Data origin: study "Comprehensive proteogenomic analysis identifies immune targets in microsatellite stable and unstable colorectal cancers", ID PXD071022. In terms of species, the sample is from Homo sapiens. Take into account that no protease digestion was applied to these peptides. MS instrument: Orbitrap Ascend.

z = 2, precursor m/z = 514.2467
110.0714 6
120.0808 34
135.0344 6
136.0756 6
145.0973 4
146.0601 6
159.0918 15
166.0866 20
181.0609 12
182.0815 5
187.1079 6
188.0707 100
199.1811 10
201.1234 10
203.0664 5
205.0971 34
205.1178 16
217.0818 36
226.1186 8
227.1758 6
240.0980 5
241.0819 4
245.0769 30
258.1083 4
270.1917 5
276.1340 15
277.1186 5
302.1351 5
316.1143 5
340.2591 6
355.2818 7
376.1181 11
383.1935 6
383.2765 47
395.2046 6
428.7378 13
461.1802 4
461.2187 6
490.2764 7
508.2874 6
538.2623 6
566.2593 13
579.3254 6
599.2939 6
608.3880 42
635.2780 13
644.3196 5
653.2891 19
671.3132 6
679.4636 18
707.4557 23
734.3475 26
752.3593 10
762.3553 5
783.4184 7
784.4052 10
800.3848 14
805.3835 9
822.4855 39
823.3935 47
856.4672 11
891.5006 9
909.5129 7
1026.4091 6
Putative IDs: {"DEAIHSVAW": "confident, 99%"}
Molecular formula: C46H66N12O15
Error: +1.7 ppm
Matched intensity: 34%
Neutral mass: 1026.479 Da
Identified fragments: Imm-H (110.07); Imm-W (159.09); y1 (205.10); a2 (217.08); b2 (245.08); y2 (276.13); b3 (316.11); int HSVA (395.20); a5 (538.26); b5 (566.26); y5 (599.29); b6-H2O (635.28); b6 (653.29); b7-H2O (734.35); b7 (752.36); y7 (783.42); b8-H2O (805.38); b8 (823.39)